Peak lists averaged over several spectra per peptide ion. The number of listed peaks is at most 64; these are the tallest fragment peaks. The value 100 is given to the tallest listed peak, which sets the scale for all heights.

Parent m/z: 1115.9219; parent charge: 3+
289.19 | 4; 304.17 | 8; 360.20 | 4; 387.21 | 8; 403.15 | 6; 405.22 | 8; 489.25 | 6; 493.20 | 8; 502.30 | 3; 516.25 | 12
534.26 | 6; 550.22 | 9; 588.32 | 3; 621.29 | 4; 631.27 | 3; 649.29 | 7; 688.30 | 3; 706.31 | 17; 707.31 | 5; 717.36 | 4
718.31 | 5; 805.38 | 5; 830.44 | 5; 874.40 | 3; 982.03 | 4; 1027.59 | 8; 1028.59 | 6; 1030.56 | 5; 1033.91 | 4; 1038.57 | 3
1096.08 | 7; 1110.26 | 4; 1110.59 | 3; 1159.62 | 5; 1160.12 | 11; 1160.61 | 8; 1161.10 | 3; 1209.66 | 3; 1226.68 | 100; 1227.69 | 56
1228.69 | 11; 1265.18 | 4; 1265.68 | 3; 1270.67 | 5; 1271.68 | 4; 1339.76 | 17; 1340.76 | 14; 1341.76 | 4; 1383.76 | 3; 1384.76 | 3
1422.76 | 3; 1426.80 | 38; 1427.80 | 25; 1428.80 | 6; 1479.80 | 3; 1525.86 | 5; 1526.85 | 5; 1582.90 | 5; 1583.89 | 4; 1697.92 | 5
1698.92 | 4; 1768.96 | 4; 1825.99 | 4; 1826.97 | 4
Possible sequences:
1) MDQ[+0.9840]AGIIRDLLIWLEGHLDQPLSLDNVAAK 85%
Cleavages seen: 11 of 29; Protein match: Right origin-binding protein (rob, P0ACI0); Species: Escherichia coli; Residues whose order the peaks leave open: M1-W13, L14-E15, P21-L22, S23-D25, A28-K30
Ions assigned: y3 289.19; y5 502.30; y10 1027.59; y12 1270.67; y13 1383.76; b13 1526.85; b15 1768.96; b16 1825.99; b17++ 982.03; b18++ 1038.57; b19++ 1096.08; b20++ 1160.12; b22++ 1265.18; b25++ 1422.76; b26++ 1479.80; b11-H2O 1209.66; y10 13C 1028.59; y12 13C 1271.68; y13 13C 1384.76; b16 13C 1826.97

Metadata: Organism: Escherichia coli. Frag. method: HCD. Fragments were measured at unit resolution, so match them within 0.5 m/z.